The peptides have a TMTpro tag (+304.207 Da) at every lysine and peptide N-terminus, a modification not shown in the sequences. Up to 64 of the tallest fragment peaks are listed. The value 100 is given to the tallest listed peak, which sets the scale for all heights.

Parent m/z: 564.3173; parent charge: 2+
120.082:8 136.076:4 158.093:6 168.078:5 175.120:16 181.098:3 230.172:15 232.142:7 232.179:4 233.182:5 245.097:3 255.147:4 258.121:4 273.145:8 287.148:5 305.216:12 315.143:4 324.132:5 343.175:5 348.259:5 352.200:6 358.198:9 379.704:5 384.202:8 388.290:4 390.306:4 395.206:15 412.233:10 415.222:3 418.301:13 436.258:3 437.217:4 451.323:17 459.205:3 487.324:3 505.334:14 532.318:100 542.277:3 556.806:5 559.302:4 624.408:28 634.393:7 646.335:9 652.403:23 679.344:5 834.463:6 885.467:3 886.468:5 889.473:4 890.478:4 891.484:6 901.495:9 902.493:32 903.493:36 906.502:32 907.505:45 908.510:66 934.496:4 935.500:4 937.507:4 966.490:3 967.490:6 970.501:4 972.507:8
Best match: LSFPM(+15.99)GR
Match confidence: strong, 95%
Modified residues: oxidation on M5; Chemical formula: C44[13C]7H83N11[15N]2O13S; Intensity explained: 38%; Cleavages seen: 5 of 6
Labelled peaks:
ion	m/z
immonium F	120.082
y1-NH3+	158.093
y1+	175.120
y2+	232.142
whole tag	305.216
a1+	390.306
y4-CH4SO+	412.233
b1+	418.301
y4-NH3+	459.205
b2-H2O+	487.324
b2+	505.334
precursor-CH4SO++	532.318
y5-CH4SO+	559.302
a3+	624.408
b3-H2O+	634.393
y6-CH4SO+	646.335
b3+	652.403
b6-H2O+	935.500

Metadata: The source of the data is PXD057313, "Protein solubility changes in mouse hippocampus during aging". Source organism: Mus musculus. The study examines how protein solubility changes in the mouse hippocampus during aging, profiling soluble and insoluble protein fractions. Samples from different ages and fractions were labelled with 18-plex TMT, pooled, and fractionated by basic pH reverse phase chromatography, so each run holds all conditions. Experimental condition: run type: fraction series; material: hippocampus; fraction: 15. Enzyme used for proteolysis: trypsin. Measured on Orbitrap Exploris 480 (HCD).